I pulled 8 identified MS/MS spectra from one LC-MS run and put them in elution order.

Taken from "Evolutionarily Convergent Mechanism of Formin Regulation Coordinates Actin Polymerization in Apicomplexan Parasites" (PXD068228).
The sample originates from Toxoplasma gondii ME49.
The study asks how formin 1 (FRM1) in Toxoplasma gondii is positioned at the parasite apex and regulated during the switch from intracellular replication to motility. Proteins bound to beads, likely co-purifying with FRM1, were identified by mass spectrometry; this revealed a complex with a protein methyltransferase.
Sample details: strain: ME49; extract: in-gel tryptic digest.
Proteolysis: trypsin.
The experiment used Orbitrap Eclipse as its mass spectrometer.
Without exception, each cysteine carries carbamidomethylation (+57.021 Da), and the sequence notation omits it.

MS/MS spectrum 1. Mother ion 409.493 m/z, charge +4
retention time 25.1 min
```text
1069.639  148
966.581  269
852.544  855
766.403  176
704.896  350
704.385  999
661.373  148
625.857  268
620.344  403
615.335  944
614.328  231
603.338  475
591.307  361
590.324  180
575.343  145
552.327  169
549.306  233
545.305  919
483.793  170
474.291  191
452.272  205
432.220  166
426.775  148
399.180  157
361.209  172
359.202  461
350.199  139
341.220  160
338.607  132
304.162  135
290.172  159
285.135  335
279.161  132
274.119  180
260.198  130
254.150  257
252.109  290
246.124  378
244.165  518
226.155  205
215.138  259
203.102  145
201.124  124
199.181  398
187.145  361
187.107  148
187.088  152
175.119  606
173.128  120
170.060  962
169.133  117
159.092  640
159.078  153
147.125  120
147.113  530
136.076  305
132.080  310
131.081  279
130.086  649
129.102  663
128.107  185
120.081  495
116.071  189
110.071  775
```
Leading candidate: ILSAFHNPGKRPGLK (near certain)
Modifications: none | Monoisotopic mass: 1633.9416 Da | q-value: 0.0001
Interpreted peaks: 147.11 y1, 260.20 y2, 852.54 y8, 426.78 y8²⁺, 966.58 y9, 483.79 y9²⁺, 552.33 y10²⁺, 625.86 y11²⁺, 661.37 y12²⁺, 704.90 y13²⁺, 129.10 y1-H2O, 130.09 y1-NH3, 341.22 y6-NH3²⁺, 432.22 b8-NH3²⁺, 199.18 a2, 399.18 int FHN, 110.07 H immonium, 120.08 F immonium

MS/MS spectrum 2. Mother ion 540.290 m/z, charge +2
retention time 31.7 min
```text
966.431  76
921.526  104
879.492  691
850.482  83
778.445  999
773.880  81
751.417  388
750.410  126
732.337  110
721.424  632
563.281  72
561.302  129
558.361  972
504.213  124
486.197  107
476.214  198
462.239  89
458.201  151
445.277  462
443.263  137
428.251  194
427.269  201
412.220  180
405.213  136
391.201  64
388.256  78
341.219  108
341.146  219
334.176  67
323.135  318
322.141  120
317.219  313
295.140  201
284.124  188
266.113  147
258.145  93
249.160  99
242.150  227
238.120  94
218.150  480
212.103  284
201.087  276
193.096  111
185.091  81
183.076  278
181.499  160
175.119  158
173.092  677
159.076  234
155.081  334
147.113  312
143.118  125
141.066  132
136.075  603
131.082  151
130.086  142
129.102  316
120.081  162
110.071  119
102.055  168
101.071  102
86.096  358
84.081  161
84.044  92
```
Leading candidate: EATGYIQVAK (near certain)
Modifications: none | Monoisotopic mass: 1078.5659 Da | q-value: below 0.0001
Interpreted peaks: 147.11 y1, 218.15 y2, 317.22 y3, 445.28 y4, 558.36 y5, 721.42 y6, 778.45 y7, 879.49 y8, 201.09 b2, 129.10 y1-H2O, 130.09 y1-NH3, 427.27 y4-H2O, 428.25 y4-NH3, 183.08 b2-H2O, 284.12 b3-H2O, 341.15 b4-H2O, 504.21 b5-H2O, 102.06 a1, 173.09 a2, 131.08 int TG-CO, 141.07 int TG-H2O, 159.08 int TG, 242.15 int IQ, 322.14 int TGY, 334.18 int GYI, 341.22 int IQV, 405.21 int YIQ, 84.04 E-H2O immonium, 84.08 K-NH3 immonium, 86.10 L/I immonium, 101.07 Q immonium, 136.08 Y immonium

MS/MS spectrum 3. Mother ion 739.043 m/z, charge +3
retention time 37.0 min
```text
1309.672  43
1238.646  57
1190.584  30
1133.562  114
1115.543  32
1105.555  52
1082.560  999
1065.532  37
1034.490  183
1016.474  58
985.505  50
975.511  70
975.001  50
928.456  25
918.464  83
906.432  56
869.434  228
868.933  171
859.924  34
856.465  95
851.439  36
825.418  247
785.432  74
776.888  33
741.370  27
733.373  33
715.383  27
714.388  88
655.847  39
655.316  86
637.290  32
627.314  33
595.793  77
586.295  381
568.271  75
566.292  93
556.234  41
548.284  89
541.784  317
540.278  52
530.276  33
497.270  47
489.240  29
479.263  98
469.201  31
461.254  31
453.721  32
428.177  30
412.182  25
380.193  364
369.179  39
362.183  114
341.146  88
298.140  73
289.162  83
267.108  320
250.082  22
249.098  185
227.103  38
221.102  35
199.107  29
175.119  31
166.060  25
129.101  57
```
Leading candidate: EHLVSPAGDAGVPEAAKPAENR (near certain)
Modifications: none | Monoisotopic mass: 2214.1029 Da | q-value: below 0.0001
Interpreted peaks: 175.12 y1, 289.16 y2, 489.24 y4, 586.30 y5, 714.39 y6, 785.43 y7, 856.47 y8, 985.51 y9, 1082.56 y10, 541.78 y10²⁺, 1238.65 y12, 1309.67 y13, 741.37 y15²⁺, 776.89 y16²⁺, 825.42 y17²⁺, 868.93 y18²⁺, 918.46 y19²⁺, 975.00 y20²⁺, 267.11 b2, 380.19 b3, 479.26 b4, 566.29 b5, 906.43 b9, 453.72 b9²⁺, 1034.49 b11, 1133.56 b12, 1065.53 y10-NH3, 859.92 y18-H2O²⁺, 249.10 b2-H2O, 362.18 b3-H2O, 461.25 b4-H2O, 548.28 b5-H2O, 1016.47 b11-H2O, 1115.54 b12-H2O, 733.37 precursor-NH3³⁺, 199.11 int PE-CO, 227.10 int PE, 298.14 int PEA, 341.15 int PAGD, 369.18 int PEAA, 412.18 int PAEN, 469.20 int PAGDAG, 497.27 int PEAAK, 869.43 y18²⁺+i, 975.51 y20²⁺+i

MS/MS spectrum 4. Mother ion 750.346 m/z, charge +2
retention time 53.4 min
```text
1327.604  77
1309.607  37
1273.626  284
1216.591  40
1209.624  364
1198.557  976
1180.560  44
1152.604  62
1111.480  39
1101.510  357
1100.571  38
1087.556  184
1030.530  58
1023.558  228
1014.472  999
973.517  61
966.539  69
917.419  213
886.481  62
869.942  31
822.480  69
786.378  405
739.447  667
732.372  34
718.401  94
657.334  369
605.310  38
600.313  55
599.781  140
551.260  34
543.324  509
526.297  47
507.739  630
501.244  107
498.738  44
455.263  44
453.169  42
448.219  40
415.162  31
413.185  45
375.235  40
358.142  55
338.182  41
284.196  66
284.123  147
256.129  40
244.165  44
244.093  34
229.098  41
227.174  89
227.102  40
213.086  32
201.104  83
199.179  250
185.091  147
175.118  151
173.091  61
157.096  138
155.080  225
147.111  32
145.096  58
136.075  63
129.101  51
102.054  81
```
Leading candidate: ATEPSPMEGVYYR (near certain)
Modifications: none | Monoisotopic mass: 1498.6762 Da | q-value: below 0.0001
Interpreted peaks: 175.12 y1, 338.18 y2, 501.24 y3, 600.31 y4, 657.33 y5, 786.38 y6, 917.42 y7, 1014.47 y8, 507.74 y8²⁺, 1101.51 y9, 551.26 y9²⁺, 1198.56 y10, 599.78 y10²⁺, 1327.60 y11, 173.09 b2, 498.74 y8-H2O²⁺, 155.08 b2-H2O, 284.12 b3-H2O, 145.10 a2, 129.10 int GV-CO, 157.10 int GV, 185.09 int PS, 227.10 int EP, 358.14 int PME, 413.19 int PSPM, 415.16 int PMEG, 102.05 E immonium, 136.08 Y immonium
Probably mixed in: IIGEGGSM[Oxidation]PVPASLR/2 at m/z 750.40, with 227.17 b2, 284.20 b3, 375.24 y3, 543.32 y5, 739.45 y7, 886.48 y8, 973.52 y9, 1030.53 y10, 1087.56 y11, 1216.59 y12, 1273.63 y13

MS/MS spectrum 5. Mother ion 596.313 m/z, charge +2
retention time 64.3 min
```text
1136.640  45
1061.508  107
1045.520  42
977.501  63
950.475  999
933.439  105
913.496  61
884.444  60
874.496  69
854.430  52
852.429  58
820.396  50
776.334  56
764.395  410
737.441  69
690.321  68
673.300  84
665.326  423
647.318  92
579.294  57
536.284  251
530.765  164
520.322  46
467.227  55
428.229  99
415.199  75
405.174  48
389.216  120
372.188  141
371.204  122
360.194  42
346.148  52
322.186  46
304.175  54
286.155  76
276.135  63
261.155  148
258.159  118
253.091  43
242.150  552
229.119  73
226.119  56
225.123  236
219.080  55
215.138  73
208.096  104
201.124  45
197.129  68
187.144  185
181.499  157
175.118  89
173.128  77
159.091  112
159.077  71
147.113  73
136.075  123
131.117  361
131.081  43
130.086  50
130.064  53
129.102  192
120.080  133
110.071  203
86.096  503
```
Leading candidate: LQWVEFQNK (near certain)
Modifications: none | Monoisotopic mass: 1190.6084 Da | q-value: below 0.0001
Interpreted peaks: 147.11 y1, 261.16 y2, 389.22 y3, 536.28 y4, 665.33 y5, 764.40 y6, 950.48 y7, 242.15 b2, 428.23 b3, 1045.52 b8, 129.10 y1-H2O, 130.09 y1-NH3, 371.20 y3-H2O, 372.19 y3-NH3, 647.32 y5-H2O, 933.44 y7-NH3, 467.23 y7-NH3²⁺, 1061.51 y8-NH3, 530.77 y8-H2O²⁺, 225.12 b2-NH3, 201.12 int VE-CO, 229.12 int VE, 258.16 int WV-CO, 276.14 int FQ, 286.16 int WV, 415.20 int WVE, 86.10 L/I immonium, 120.08 F immonium, 159.09 W immonium

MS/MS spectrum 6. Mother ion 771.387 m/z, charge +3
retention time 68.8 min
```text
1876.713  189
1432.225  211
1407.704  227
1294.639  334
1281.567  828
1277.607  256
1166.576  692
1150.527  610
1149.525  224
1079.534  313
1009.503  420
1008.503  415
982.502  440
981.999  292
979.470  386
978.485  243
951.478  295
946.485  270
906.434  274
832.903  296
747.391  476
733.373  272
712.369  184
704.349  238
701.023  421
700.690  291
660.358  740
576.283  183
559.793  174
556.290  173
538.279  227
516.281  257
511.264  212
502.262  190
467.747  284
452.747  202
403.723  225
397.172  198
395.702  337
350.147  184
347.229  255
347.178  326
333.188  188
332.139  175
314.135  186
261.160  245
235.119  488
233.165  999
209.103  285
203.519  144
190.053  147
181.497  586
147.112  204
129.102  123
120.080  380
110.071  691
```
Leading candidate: DPHAFVTHLQSAGGFSPTDTVK (very likely)
Modifications: none | Monoisotopic mass: 2311.1233 Da | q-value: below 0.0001
Interpreted peaks: 147.11 y1, 347.23 y3, 660.36 y6, 747.39 y7, 951.48 y9, 1008.50 y10, 1079.53 y11, 1166.58 y12, 1294.64 y13, 1407.70 y14, 704.35 y14²⁺, 946.49 y18²⁺, 982.00 y19²⁺, 700.69 y20³⁺, 350.15 b3, 129.10 y1-H2O, 1149.53 y12-NH3, 1277.61 y13-NH3, 332.14 b3-H2O, 314.14 int PTD, 110.07 H immonium, 120.08 F immonium, 701.02 y20³⁺+i, 982.50 y19²⁺+i, 1009.50 y10+i

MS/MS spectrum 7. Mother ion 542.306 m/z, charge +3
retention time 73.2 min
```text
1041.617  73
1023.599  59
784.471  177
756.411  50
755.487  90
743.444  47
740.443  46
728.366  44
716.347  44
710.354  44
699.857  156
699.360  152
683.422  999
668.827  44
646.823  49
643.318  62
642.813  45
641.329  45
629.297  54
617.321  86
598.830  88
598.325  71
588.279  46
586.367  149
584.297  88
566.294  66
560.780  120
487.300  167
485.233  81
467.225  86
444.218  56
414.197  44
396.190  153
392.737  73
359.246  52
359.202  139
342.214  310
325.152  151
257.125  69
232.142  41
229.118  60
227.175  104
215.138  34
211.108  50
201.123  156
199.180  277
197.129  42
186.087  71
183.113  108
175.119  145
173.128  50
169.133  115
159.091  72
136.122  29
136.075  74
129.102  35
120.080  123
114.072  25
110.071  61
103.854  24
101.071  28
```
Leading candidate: EVNAAVGSLTPVQALR (near certain)
Modifications: none | Monoisotopic mass: 1623.8944 Da | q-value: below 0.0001
Interpreted peaks: 175.12 y1, 359.25 y3, 487.30 y4, 586.37 y5, 683.42 y6, 342.21 y6²⁺, 784.47 y7, 392.74 y7²⁺, 1041.62 y10, 229.12 b2, 414.20 b4, 485.23 b5, 584.30 b6, 641.33 b7, 728.37 b8, 1023.60 y10-H2O, 211.11 b2-H2O, 325.15 b3-H2O, 396.19 b4-H2O, 467.23 b5-H2O, 566.29 b6-H2O, 710.35 b8-H2O, 201.12 a2, 169.13 int PV-CO, 186.09 int NA, 197.13 int PV, 215.14 int LT, 257.13 int NAA, 101.07 Q immonium

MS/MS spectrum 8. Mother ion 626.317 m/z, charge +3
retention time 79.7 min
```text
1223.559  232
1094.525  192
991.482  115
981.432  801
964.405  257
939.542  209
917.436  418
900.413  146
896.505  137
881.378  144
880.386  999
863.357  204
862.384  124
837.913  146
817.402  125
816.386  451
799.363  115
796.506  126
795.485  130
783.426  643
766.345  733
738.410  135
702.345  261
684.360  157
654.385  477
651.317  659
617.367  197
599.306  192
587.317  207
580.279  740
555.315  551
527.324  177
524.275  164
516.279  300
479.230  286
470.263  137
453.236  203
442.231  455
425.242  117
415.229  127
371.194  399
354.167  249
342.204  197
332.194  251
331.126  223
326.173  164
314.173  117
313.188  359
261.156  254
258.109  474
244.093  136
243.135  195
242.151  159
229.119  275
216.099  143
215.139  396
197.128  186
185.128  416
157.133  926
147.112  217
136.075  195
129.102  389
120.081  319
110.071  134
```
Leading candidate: ALQELVEITNDATM[Oxidation]ANK (near certain)
Modifications: oxidation on M14 | Monoisotopic mass: 1875.9248 Da | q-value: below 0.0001
Interpreted peaks: 147.11 y1, 261.16 y2, 332.19 y3, 479.23 y4, 580.28 y5, 651.32 y6, 766.35 y7, 880.39 y8, 981.43 y9, 1094.53 y10, 1223.56 y11, 185.13 b2, 313.19 b3, 442.23 b4, 555.32 b5, 654.39 b6, 783.43 b7, 896.51 b8, 129.10 y1-H2O, 415.23 y4-CH4SO, 516.28 y5-CH4SO, 587.32 y6-CH4SO, 702.35 y7-CH4SO, 816.39 y8-CH4SO, 862.38 y8-H2O, 863.36 y8-NH3, 917.44 y9-CH4SO, 964.41 y9-NH3, 837.91 y15-H2O²⁺, 157.13 a2, 527.32 a5, 197.13 int IT-H2O, 215.14 int IT, 216.10 int TN, 229.12 int VE, 242.15 int LQ, 243.14 int EL, 258.11 int QE, 331.13 int TND, 342.20 int ELV, 371.19 int LQE, 470.26 int QELV